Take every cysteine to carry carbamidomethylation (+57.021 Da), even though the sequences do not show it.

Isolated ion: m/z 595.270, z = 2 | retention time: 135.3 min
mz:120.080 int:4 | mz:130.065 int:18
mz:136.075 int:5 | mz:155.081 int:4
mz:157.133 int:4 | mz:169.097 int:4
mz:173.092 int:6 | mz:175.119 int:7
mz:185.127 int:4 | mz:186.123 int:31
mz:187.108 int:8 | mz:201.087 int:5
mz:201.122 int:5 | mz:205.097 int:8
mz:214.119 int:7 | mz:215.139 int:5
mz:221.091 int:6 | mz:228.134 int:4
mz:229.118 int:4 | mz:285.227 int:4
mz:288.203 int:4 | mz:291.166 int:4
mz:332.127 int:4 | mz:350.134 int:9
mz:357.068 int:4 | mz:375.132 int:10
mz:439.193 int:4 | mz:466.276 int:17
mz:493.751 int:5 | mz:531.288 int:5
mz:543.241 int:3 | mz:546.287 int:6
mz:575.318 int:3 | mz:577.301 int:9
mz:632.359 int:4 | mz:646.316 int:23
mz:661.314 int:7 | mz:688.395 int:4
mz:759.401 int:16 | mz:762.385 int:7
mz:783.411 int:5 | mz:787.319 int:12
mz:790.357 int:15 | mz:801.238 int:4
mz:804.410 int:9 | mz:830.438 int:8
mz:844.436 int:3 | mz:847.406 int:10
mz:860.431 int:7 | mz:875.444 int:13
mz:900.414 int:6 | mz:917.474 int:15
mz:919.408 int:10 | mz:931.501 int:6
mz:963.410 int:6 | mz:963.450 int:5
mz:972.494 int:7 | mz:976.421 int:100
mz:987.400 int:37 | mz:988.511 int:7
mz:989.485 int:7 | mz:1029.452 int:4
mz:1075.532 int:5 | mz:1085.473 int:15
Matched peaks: 175.119 -> y1 +R, 288.203 -> y2 +I, 546.287 -> y4 +EE, 661.314 -> y5 +D, 790.357 -> y6 +E, 919.408 -> y7 +E, 976.421 -> y8 +G, 214.119 -> b2 +NV, 186.123 -> a2
Proposed sequence: NVGEEDEEIR (secure, 99%)
Chemical formula: C47H76N14O22 | Calculated mass: 1188.5259 Da | Matched intensity: 31% | Backbone bonds with an ion: 7 of 9 | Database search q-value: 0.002 | Termini: one end was not made by the enzyme | Stretches of unproven order: N1-V2

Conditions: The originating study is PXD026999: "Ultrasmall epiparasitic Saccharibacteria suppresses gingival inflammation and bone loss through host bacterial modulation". Sample from Schaalia odontolytica. Conditions of this sample: material: cell wall; medium: brain heart infusion (BHI) broth; time: 24 h growth; extract: mutanolysin-released cell wall proteins. The enzyme used for digestion was trypsin. The peptides were measured on Orbitrap Fusion.